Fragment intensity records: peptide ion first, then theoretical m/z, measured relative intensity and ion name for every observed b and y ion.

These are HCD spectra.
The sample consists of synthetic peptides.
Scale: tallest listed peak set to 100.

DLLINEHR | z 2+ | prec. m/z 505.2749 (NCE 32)
1) mz 175.119 abund 14 (y1+)
2) mz 229.118 abund 82 (b2+)
3) mz 278.135 abund 2 (y4++)
4) mz 312.178 abund 24 (y2+)
5) mz 334.677 abund 11 (y5++)
6) mz 342.202 abund 29 (b3+)
7) mz 391.219 abund 28 (y6++)
8) mz 441.220 abund 10 (y3+)
9) mz 447.761 abund 4 (y7++)
10) mz 555.263 abund 91 (y4+)
11) mz 668.347 abund 100 (y5+)
12) mz 781.432 abund 63 (y6+)

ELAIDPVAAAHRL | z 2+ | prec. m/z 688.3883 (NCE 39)
1) mz 132.102 abund 2 (y1+)
2) mz 243.134 abund 45 (b2+)
3) mz 288.203 abund 5 (y2+)
4) mz 314.171 abund 20 (b3+)
5) mz 369.224 abund 1 (y7++)
6) mz 417.751 abund 5 (y8++)
7) mz 425.262 abund 7 (y3+)
8) mz 496.299 abund 8 (y4+)
9) mz 567.336 abund 12 (y5+)
10) mz 638.373 abund 27 (y6+)
11) mz 737.442 abund 8 (y7+)
12) mz 834.494 abund 100 (y8+)
13) mz 949.521 abund 20 (y9+)
14) mz 1062.605 abund 4 (y10+)
15) mz 1133.643 abund 5 (y11+)

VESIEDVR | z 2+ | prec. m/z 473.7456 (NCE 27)
1) mz 175.119 abund 3 (y1+)
2) mz 229.118 abund 43 (b2+)
3) mz 274.187 abund 26 (y2+)
4) mz 316.150 abund 6 (b3+)
5) mz 389.214 abund 5 (y3+)
6) mz 518.257 abund 18 (y4+)
7) mz 631.341 abund 10 (y5+)
8) mz 718.373 abund 100 (y6+)
9) mz 847.416 abund 19 (y7+)